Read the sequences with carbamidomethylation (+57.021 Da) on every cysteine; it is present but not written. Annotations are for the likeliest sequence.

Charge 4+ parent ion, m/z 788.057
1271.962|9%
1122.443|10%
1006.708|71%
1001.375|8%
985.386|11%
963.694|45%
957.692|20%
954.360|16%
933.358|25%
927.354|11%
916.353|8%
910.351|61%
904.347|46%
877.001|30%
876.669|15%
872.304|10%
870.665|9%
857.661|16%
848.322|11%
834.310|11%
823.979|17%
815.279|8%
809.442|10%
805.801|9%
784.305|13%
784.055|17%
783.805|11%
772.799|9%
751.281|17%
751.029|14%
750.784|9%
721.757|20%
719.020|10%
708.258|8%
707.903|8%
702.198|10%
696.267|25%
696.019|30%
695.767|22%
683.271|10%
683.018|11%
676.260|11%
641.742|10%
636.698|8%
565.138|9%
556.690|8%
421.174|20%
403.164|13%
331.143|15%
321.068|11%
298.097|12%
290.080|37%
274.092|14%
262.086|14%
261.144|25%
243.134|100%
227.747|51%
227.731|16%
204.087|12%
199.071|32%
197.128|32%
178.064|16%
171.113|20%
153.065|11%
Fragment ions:
- b2, 171.113
- y2-H2O, 243.134
- y2, 261.144
- int(TC), 262.086
- int(CE), 290.080
- int(HC), 298.097
- int(CC), 321.068
- b3, 331.143
- y3-H2O, 403.164
- y3, 421.174
- int(CCED), 565.138
- b10^2+, 641.742
- b11^2+, 721.757
- precursor-NH3^4+, 783.805
- precursor-NH3^4+ isotope, 784.055
- precursor-NH3^4+ 2nd isotope, 784.305
- b13^2+, 805.801
- b20^3+, 823.979
- b14^2+, 834.310
- b21^3+, 857.661
- b7, 872.304
- b22^3+, 876.669
- b22^3+ isotope, 877.001
- b23^3+, 910.351
- b24^3+, 963.694
- b8, 985.386
- b25^3+, 1006.708
- b9, 1122.443
Plausible peptides:
1) AVCCEDHIHCCPAGFQCHTETGTCEL, high, 99%
PTMs: only the fixed ones
Monoisotopic mass: 3148.2024 Da
Share of listed intensity explained: 53%
Cleavages seen: 15 of 25
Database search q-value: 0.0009
Order taken from the database: A1-V2, C4-H7, P12-A13, F15-E20

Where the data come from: The digest was prepared with trypsin. Fragmentation: HCD.